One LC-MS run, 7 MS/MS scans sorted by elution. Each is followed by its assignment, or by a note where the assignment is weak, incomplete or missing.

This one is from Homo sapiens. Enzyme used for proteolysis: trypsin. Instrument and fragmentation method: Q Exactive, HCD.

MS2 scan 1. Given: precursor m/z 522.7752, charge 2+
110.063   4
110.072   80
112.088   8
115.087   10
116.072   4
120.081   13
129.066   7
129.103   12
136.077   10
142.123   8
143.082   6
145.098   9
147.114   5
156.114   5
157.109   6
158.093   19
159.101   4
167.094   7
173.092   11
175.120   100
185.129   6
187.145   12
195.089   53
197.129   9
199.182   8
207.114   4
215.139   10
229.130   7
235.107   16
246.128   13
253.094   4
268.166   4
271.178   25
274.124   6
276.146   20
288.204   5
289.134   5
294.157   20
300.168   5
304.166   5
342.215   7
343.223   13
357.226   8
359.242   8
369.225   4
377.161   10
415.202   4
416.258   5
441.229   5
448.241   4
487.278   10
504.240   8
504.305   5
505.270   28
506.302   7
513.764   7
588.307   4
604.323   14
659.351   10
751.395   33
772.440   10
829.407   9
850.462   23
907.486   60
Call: HGVFVGAAMR
Certainty: 0.99
Monoisotopic mass: 1043.5335 Da
Precursor mass error: +2.3 ppm
Cleavages seen: 6 of 9
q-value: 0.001
Taxon: Homo sapiens
Peptide ends: one end was not made by the enzyme
Stretches of unproven order: V5-G6, A7-M9
Ion assignments:
110.063   4 unknown
110.072   80 immonium H
112.088   8 immonium R-NH3
115.087   10 AA-CO internal
116.072   4 unknown
120.081   13 immonium F
129.066   7 GA internal
129.103   12 unknown
136.077   10 unknown
142.123   8 unknown
143.082   6 AA internal
145.098   9 unknown
147.114   5 unknown
156.114   5 unknown
157.109   6 y1-H2O
158.093   19 y1-NH3
159.101   4 unknown
167.094   7 a2
173.092   11 unknown
175.120   100 y1
185.129   6 unknown
187.145   12 unknown
195.089   53 b2
197.129   9 unknown
199.182   8 unknown
207.114   4 unknown
215.139   10 unknown
229.130   7 unknown
235.107   16 unknown
246.128   13 unknown
253.094   4 unknown
268.166   4 unknown
271.178   25 unknown
274.124   6 AAM internal
276.146   20 b3-H2O
288.204   5 unknown
289.134   5 y2-NH3
294.157   20 b3
300.168   5 unknown
304.166   5 GVF internal
342.215   7 unknown
343.223   13 unknown
357.226   8 unknown
359.242   8 unknown
369.225   4 unknown
377.161   10 unknown
415.202   4 unknown
416.258   5 unknown
441.229   5 b4
448.241   4 y4
487.278   10 unknown
504.240   8 unknown
504.305   5 unknown
505.270   28 unknown
506.302   7 unknown
513.764   7 p-H2O^2+
588.307   4 unknown
604.323   14 y6
659.351   10 unknown
751.395   33 y7
772.440   10 unknown
829.407   9 unknown
850.462   23 y8
907.486   60 y9

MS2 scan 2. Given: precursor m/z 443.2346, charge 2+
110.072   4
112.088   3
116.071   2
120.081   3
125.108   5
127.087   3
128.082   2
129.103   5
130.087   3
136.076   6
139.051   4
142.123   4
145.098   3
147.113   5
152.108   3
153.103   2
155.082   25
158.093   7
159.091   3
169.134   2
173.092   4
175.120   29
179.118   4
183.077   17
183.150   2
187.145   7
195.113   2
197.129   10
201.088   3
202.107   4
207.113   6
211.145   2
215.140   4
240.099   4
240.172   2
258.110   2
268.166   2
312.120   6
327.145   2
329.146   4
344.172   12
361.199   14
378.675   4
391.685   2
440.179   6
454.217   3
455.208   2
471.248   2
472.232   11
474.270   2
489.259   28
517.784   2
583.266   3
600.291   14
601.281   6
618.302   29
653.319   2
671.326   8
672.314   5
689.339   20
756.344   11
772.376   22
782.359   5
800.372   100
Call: LT[Dehydrated]AEQWR
Certainty: 0.90
Monoisotopic mass: 884.4505 Da
Precursor mass error: +4.7 ppm
Cleavages seen: 6 of 6
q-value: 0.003
Stretches of unproven order: none
Ion assignments:
110.072   4 unknown
112.088   3 immonium R-NH3
116.071   2 unknown
120.081   3 unknown
125.108   5 unknown
127.087   3 T[Dehydrated]A-CO internal
128.082   2 unknown
129.103   5 unknown
130.087   3 unknown
136.076   6 unknown
139.051   4 unknown
142.123   4 unknown
145.098   3 unknown
147.113   5 unknown
152.108   3 unknown
153.103   2 unknown
155.082   25 T[Dehydrated]A internal
158.093   7 y1-NH3
159.091   3 immonium W
169.134   2 a2
173.092   4 AE-CO internal
175.120   29 y1
179.118   4 b2-H2O
183.077   17 AE-H2O internal
183.150   2 unknown
187.145   7 unknown
195.113   2 unknown
197.129   10 b2
201.088   3 AE internal
202.107   4 unknown
207.113   6 unknown
211.145   2 unknown
215.140   4 unknown
240.099   4 EQ-H2O internal
240.172   2 a3
258.110   2 EQ internal
268.166   2 b3
312.120   6 unknown
327.145   2 unknown
329.146   4 AEQ internal
344.172   12 y2-NH3
361.199   14 y2
378.675   4 unknown
391.685   2 unknown
440.179   6 unknown
454.217   3 unknown
455.208   2 unknown
471.248   2 y3-H2O
472.232   11 y3-NH3
474.270   2 unknown
489.259   28 y3
517.784   2 unknown
583.266   3 unknown
600.291   14 y4-H2O
601.281   6 y4-NH3
618.302   29 y4
653.319   2 unknown
671.326   8 y5-H2O
672.314   5 y5-NH3
689.339   20 y5
756.344   11 unknown
772.376   22 y6
782.359   5 unknown
800.372   100 unknown

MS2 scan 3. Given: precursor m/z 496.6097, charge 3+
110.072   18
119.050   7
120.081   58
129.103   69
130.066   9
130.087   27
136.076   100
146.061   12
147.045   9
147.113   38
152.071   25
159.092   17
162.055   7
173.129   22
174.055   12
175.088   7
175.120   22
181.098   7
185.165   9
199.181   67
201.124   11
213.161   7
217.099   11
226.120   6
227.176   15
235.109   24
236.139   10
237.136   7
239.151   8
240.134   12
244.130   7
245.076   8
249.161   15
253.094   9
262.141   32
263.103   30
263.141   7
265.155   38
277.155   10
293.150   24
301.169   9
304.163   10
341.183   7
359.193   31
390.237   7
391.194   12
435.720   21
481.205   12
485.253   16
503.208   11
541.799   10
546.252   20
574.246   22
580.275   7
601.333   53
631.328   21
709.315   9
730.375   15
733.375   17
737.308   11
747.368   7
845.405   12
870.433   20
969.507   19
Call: no peptide assigned

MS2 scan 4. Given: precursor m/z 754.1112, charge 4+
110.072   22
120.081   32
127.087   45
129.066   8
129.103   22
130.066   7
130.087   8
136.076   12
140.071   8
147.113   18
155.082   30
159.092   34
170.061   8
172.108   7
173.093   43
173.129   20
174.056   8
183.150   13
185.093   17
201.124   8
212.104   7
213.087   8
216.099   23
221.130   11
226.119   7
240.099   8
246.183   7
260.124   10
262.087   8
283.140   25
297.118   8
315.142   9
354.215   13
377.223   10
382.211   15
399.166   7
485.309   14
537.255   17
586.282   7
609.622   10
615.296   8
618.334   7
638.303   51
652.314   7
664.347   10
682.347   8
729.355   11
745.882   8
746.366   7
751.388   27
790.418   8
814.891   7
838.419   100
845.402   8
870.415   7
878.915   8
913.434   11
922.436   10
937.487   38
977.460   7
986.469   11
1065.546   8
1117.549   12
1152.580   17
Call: GPQVYTMAPPK[Carbamidomethyl]EEM[Oxidation]TQSQVSITC[Carbamidomethyl]MVK
Certainty: 0.45
Other contenders: GPQVYTM[Oxidation]APPK[Carbamidomethyl]EEMTQSQVSITC[Carbamidomethyl]MVK (0.10); GPQVYTMAPPKE[Carbamidomethyl]EM[Oxidation]TQSQVSITC[Carbamidomethyl]MVK (0.05); GPQVYTMAPPKEE[Carbamidomethyl]M[Oxidation]TQSQVSITC[Carbamidomethyl]MVK (0.05)
Ion assignments, taking the likeliest candidate:
110.072   22 unknown
120.081   32 unknown
127.087   45 a2
129.066   8 unknown
129.103   22 y1-H2O
130.066   7 unknown
130.087   8 y1-NH3
136.076   12 immonium Y
140.071   8 unknown
147.113   18 y1
155.082   30 b2
159.092   34 unknown
170.061   8 unknown
172.108   7 unknown
173.093   43 unknown
173.129   20 SI-CO internal
174.056   8 unknown
183.150   13 unknown
185.093   17 unknown
201.124   8 SI internal
212.104   7 unknown
213.087   8 unknown
216.099   23 QS internal
221.130   11 unknown
226.119   7 PQ internal
240.099   8 unknown
246.183   7 y2
260.124   10 unknown
262.087   8 TC[Carbamidomethyl] internal
283.140   25 b3
297.118   8 unknown
315.142   9 unknown
354.215   13 a4
377.223   10 y3
382.211   15 b4
399.166   7 unknown
485.309   14 unknown
537.255   17 y4
586.282   7 unknown
609.622   10 unknown
615.296   8 unknown
618.334   7 unknown
638.303   51 y5
652.314   7 unknown
664.347   10 unknown
682.347   8 y12-H2O^2+
729.355   11 unknown
745.882   8 unknown
746.366   7 y19^3+
751.388   27 y6
790.418   8 unknown
814.891   7 unknown
838.419   100 y7
845.402   8 unknown
870.415   7 unknown
878.915   8 unknown
913.434   11 unknown
922.436   10 unknown
937.487   38 y8
977.460   7 y16-H2O^2+
986.469   11 y16^2+
1065.546   8 y9
1117.549   12 unknown
1152.580   17 y10

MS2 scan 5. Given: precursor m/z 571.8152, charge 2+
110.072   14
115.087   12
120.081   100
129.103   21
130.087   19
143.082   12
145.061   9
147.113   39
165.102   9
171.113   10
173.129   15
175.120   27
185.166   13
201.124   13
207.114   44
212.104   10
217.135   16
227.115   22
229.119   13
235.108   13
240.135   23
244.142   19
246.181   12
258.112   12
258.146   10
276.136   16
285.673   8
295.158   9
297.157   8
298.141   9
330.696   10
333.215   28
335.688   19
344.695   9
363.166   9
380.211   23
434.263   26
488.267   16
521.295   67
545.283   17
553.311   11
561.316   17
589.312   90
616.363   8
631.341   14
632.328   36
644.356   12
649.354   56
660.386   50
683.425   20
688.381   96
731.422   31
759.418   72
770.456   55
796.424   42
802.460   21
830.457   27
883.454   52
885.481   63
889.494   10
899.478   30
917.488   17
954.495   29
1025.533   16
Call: GSLDSLPQAVR
Certainty: 0.90
Monoisotopic mass: 1141.6091 Da
Precursor mass error: +5.9 ppm
Cleavages seen: 6 of 10
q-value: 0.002
Taxon: Homo sapiens
Peptide ends: one end was not made by the enzyme
Stretches of unproven order: G1-S2, P7-V10
Ion assignments:
110.072   14 unknown
115.087   12 unknown
120.081   100 unknown
129.103   21 unknown
130.087   19 unknown
143.082   12 unknown
145.061   9 b2
147.113   39 unknown
165.102   9 unknown
171.113   10 unknown
173.129   15 unknown
175.120   27 y1
185.166   13 unknown
201.124   13 unknown
207.114   44 unknown
212.104   10 unknown
217.135   16 unknown
227.115   22 unknown
229.119   13 unknown
235.108   13 unknown
240.135   23 b3-H2O
244.142   19 unknown
246.181   12 unknown
258.112   12 unknown
258.146   10 b3
276.136   16 unknown
285.673   8 y5^2+
295.158   9 unknown
297.157   8 unknown
298.141   9 unknown
330.696   10 unknown
333.215   28 unknown
335.688   19 unknown
344.695   9 unknown
363.166   9 unknown
380.211   23 unknown
434.263   26 unknown
488.267   16 unknown
521.295   67 unknown
545.283   17 unknown
553.311   11 y5-NH3
561.316   17 unknown
589.312   90 unknown
616.363   8 unknown
631.341   14 unknown
632.328   36 unknown
644.356   12 unknown
649.354   56 unknown
660.386   50 unknown
683.425   20 y6
688.381   96 unknown
731.422   31 unknown
759.418   72 unknown
770.456   55 y7
796.424   42 unknown
802.460   21 unknown
830.457   27 unknown
883.454   52 unknown
885.481   63 y8
889.494   10 unknown
899.478   30 unknown
917.488   17 unknown
954.495   29 unknown
1025.533   16 unknown

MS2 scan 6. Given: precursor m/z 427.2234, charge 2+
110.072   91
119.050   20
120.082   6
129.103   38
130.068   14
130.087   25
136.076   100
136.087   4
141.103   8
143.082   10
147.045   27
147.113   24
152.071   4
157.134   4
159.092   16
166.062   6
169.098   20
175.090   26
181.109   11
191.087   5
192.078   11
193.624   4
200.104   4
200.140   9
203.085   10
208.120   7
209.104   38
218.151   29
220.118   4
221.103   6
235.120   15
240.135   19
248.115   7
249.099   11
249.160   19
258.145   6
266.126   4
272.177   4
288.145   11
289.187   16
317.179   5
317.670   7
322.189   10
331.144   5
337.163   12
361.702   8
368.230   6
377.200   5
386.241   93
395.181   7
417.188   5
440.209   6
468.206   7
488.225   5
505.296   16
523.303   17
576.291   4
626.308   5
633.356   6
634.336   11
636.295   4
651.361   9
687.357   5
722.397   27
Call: MAQHPAAK
Certainty: 0.99
Monoisotopic mass: 852.4276 Da
Precursor mass error: +5.4 ppm
Cleavages seen: 7 of 7
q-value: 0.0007
Taxon: Homo sapiens
Peptide ends: one end was not made by the enzyme
Stretches of unproven order: none
Ion assignments:
110.072   91 immonium H
119.050   20 unknown
120.082   6 unknown
129.103   38 y1-H2O
130.068   14 unknown
130.087   25 y1-NH3
136.076   100 unknown
136.087   4 unknown
141.103   8 PA-CO internal
143.082   10 AA internal
147.045   27 unknown
147.113   24 y1
152.071   4 unknown
157.134   4 unknown
159.092   16 unknown
166.062   6 unknown
169.098   20 PA internal
175.090   26 a2
181.109   11 unknown
191.087   5 unknown
192.078   11 unknown
193.624   4 y4^2+
200.104   4 AQ internal
200.140   9 y2-H2O
203.085   10 b2
208.120   7 unknown
209.104   38 unknown
218.151   29 y2
220.118   4 unknown
221.103   6 unknown
235.120   15 HP internal
240.135   19 PAA internal
248.115   7 unknown
249.099   11 unknown
249.160   19 unknown
258.145   6 unknown
266.126   4 QH internal
272.177   4 unknown
288.145   11 unknown
289.187   16 y3
317.179   5 unknown
317.670   7 y6-NH3^2+
322.189   10 unknown
331.144   5 b3
337.163   12 AQH internal
361.702   8 y7^2+
368.230   6 y4-H2O
377.200   5 unknown
386.241   93 y4
395.181   7 unknown
417.188   5 unknown
440.209   6 a4
468.206   7 b4
488.225   5 unknown
505.296   16 unknown
523.303   17 y5
576.291   4 unknown
626.308   5 unknown
633.356   6 unknown
634.336   11 y6-NH3
636.295   4 b6
651.361   9 y6
687.357   5 unknown
722.397   27 y7

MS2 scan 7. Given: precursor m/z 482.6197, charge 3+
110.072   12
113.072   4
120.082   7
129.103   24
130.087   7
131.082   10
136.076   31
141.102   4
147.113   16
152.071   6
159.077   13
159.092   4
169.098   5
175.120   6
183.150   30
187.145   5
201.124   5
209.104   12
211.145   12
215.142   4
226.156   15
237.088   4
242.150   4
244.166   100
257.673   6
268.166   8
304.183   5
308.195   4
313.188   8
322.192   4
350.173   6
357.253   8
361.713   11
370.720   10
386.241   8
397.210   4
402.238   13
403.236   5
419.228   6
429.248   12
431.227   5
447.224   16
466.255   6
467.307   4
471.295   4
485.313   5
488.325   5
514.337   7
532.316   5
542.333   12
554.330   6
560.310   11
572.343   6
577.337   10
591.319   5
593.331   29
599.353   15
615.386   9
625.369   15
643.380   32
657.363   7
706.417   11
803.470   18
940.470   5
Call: ASTK[Carbamidomethyl]LTPIGYIPK
Certainty: 0.30
Ion assignments:
110.072   12 unknown
113.072   4 unknown
120.082   7 unknown
129.103   24 y1-H2O
130.087   7 y1-NH3
131.082   10 a2
136.076   31 immonium Y
141.102   4 unknown
147.113   16 y1
152.071   6 unknown
159.077   13 b2
159.092   4 unknown
169.098   5 unknown
175.120   6 unknown
183.150   30 unknown
187.145   5 unknown
201.124   5 unknown
209.104   12 unknown
211.145   12 unknown
215.142   4 unknown
226.156   15 y2-H2O
237.088   4 unknown
242.150   4 unknown
244.166   100 y2
257.673   6 unknown
268.166   8 PIG internal
304.183   5 unknown
308.195   4 unknown
313.188   8 unknown
322.192   4 unknown
350.173   6 unknown
357.253   8 y3
361.713   11 unknown
370.720   10 unknown
386.241   8 unknown
397.210   4 unknown
402.238   13 unknown
403.236   5 unknown
419.228   6 unknown
429.248   12 unknown
431.227   5 unknown
447.224   16 unknown
466.255   6 unknown
467.307   4 unknown
471.295   4 unknown
485.313   5 unknown
488.325   5 unknown
514.337   7 unknown
532.316   5 unknown
542.333   12 unknown
554.330   6 unknown
560.310   11 y5-NH3
572.343   6 unknown
577.337   10 y5
591.319   5 unknown
593.331   29 b11-NH3^2+
599.353   15 unknown
615.386   9 unknown
625.369   15 unknown
643.380   32 unknown
657.363   7 unknown
706.417   11 unknown
803.470   18 unknown
940.470   5 unknown